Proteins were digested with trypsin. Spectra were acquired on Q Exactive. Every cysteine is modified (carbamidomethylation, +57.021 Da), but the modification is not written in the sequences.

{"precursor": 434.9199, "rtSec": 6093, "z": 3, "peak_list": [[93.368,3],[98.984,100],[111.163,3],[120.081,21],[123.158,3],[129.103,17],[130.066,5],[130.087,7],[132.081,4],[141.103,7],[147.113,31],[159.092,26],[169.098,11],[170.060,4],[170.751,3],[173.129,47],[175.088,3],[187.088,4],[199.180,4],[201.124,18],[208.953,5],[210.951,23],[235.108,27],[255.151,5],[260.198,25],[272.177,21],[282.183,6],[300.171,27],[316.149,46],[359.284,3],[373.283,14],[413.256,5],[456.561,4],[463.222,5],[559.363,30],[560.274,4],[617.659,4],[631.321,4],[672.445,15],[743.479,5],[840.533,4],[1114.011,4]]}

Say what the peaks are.
147.113 y1 | 260.198 y2 | 373.283 y3 | 559.363 y4 | 672.445 y5 | 743.479 y6 | 840.533 y7 | 201.124 b2 | 316.149 b3 | 463.222 b4 | 560.274 b5 | 129.103 y1-H2O | 130.087 y1-NH3 | 173.129 a2 | 141.103 PA-CO internal | 169.098 PA internal | 272.177 LW-CO internal | 282.183 PAL internal | 300.171 LW internal | 413.256 LWL internal | 120.081 imm F | 159.092 imm W

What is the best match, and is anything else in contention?
SLDFPALWLLK
Assignment confidence: 99%

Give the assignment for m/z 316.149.
The peak at m/z 316.149 is the ion b3, which here means the first 3 residues (SLD), charge 1+.

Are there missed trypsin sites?
Zero.

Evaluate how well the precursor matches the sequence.
The m/z calculates to 434.9201, so the error is -0.4 ppm.

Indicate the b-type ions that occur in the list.
b2, b3, b4 and b5.